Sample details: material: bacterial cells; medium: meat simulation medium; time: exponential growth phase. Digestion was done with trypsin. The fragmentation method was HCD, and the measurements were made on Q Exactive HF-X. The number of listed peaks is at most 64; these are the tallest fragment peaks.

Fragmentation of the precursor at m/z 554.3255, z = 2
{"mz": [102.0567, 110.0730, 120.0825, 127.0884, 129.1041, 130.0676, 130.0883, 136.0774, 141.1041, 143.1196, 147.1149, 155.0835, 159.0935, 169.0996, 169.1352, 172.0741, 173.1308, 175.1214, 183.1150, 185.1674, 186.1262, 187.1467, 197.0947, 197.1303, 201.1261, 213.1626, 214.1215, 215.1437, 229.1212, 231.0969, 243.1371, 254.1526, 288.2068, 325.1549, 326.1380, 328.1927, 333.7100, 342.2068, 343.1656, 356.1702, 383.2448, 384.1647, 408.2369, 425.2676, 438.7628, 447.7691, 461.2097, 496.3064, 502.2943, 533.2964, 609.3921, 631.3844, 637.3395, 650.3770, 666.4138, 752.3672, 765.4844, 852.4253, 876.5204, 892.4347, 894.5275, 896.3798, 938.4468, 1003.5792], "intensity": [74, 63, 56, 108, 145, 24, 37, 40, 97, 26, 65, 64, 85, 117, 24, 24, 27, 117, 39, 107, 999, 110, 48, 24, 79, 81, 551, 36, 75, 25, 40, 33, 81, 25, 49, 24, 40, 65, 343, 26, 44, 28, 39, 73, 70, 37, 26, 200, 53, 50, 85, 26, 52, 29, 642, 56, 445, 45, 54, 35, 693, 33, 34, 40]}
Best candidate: NVEVGIAHIR
Reliability: high
PTMs: none; Chemical formula: C48H82N16O14; Calculated monoisotopic mass: 1106.6196 Da; Mass error: +15.2 ppm; Matched intensity: 71%; Cleavages seen: 8 of 9; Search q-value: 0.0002; Source protein: Small ribosomal subunit protein uS11 (rpsK, A0AAW9K0P6); Species: Carnobacterium maltaromaticum; Stretches of unproven order: N1-V2
Peak labels: 175.12 [y1], 288.21 [y2], 425.27 [y3], 496.31 [y4], 609.39 [y5], 666.41 [y6], 333.71 [y6^2], 765.48 [y7], 383.24 [y7^2], 894.53 [y8], 447.77 [y8^2], 214.12 [b2], 343.17 [b3], 408.24 [y3-NH3], 876.52 [y8-H2O], 438.76 [y8-H2O^2], 197.09 [b2-NH3], 325.15 [b3-H2O], 326.14 [b3-NH3], 186.13 [a2], 201.13 [internal VE-CO], 229.12 [internal VE], 328.19 [internal VEV], 102.06 [imm. E], 110.07 [imm. H]